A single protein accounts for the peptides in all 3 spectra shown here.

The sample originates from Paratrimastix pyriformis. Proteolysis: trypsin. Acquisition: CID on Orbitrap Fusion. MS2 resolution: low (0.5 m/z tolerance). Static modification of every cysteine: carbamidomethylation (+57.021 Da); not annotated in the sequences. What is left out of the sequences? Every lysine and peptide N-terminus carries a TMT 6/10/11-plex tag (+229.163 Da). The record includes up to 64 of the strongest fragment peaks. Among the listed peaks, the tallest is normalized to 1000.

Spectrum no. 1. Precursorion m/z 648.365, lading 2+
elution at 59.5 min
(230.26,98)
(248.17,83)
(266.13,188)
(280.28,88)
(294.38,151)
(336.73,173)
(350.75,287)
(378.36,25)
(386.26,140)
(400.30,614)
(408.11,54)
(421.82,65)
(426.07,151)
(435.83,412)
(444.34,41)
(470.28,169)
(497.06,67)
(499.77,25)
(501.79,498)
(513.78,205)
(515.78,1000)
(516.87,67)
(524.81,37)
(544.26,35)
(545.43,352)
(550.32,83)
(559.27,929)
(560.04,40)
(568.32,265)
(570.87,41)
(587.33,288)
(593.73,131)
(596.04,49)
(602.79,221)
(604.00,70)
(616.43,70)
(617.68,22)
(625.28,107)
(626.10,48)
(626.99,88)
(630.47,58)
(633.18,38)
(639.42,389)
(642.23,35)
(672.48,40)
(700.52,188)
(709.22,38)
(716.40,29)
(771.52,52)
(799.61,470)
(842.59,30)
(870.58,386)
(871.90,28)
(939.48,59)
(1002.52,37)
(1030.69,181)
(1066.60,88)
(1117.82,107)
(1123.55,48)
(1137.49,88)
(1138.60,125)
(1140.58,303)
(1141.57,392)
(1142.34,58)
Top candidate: KIVACSC (almost certain)
Explained peaks:
y2 266.13
y3 426.07
y4 497.06
y6 709.22
b1 587.33
b2 700.52
b3 799.61
b4 870.58
b4^2+ 435.83
b5 1030.69
b5^2+ 515.78
b6 1117.82
y2-H2O 248.17
y3-H2O 408.11
a2 672.48
a3 771.52
a4 842.59
b6^2+ or a1 559.27
p-H2O^2+ 639.42

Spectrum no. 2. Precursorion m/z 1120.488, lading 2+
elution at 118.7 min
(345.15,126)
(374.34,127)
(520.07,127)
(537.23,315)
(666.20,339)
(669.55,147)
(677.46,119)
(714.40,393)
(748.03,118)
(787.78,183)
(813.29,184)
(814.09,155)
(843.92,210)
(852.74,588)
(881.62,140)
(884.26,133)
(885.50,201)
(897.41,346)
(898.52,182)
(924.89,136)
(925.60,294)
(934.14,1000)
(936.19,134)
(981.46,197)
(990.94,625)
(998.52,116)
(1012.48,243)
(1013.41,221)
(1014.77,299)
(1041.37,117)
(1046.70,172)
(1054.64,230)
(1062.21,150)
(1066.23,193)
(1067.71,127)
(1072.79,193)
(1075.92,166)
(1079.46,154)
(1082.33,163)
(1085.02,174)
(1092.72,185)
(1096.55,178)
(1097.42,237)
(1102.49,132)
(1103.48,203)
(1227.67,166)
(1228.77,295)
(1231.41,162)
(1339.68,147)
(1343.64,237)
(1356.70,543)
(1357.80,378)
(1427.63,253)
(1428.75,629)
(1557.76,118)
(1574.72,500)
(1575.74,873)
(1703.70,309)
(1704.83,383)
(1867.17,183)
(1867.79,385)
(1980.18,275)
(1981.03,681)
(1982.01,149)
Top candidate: DYCTQDNTEAFEYLQN (almost certain)
Explained peaks:
y3 374.34
y4 537.23
y5 666.20
y6 813.29
y7 884.26
y10 1228.77
y11 1343.64
b1 345.15
b5 897.41
b6 1012.48
b8 1227.67
b9 1356.70
b10 1427.63
b11 1574.72
b12 1703.70
y9-H2O 1096.55
b9-NH3 1339.68
b11-NH3 1557.76
b5 iso1 898.52
b9 iso1 1357.80
b12 iso1 1704.83

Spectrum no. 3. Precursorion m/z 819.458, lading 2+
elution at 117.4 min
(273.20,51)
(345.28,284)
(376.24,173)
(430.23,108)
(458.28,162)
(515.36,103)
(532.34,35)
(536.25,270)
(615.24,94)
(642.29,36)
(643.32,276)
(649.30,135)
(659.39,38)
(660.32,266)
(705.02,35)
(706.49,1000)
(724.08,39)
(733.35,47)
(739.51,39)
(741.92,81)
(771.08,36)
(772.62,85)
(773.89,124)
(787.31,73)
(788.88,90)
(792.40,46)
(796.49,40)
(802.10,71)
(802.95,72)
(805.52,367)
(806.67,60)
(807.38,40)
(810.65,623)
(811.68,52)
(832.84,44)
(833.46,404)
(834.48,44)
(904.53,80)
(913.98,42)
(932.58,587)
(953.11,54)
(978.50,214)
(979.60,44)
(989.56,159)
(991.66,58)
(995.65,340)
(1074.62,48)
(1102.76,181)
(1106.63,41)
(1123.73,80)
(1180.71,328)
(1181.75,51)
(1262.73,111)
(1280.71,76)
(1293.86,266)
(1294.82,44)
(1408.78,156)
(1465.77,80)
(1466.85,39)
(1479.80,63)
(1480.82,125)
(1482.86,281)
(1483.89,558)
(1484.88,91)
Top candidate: DLGQW(kyn)VGLCK (highly likely)
Explained peaks:
y1 376.24
y2 536.25
y3 649.30
y4 706.49
y5 805.52
y6 995.65
y7 1123.73
y8 1180.71
y9 1293.86
b1 345.28
b2 458.28
b3 515.36
b4 643.32
b5 833.46
b6 932.58
b7 989.56
b8 1102.76
b9 1262.73
y6-NH3 978.50
y7-NH3 1106.63
a2 430.23
a6 904.53
a8 1074.62
p-H2O^2+ 810.65
y5 iso1 806.67
b5 iso1 834.48
y6-NH3 iso1 979.60
y8 iso1 1181.75
y9 iso1 1294.82

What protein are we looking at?
40S ribosomal protein S12 (PAPYR_5805, A0ABQ8UL29).

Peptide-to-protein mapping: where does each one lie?
DLGQWVGLCK (341-350), KIVACSC (359-365), DYCTQDNTEAFEYLQN (370-385).

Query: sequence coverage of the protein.
33/393 residues (8%).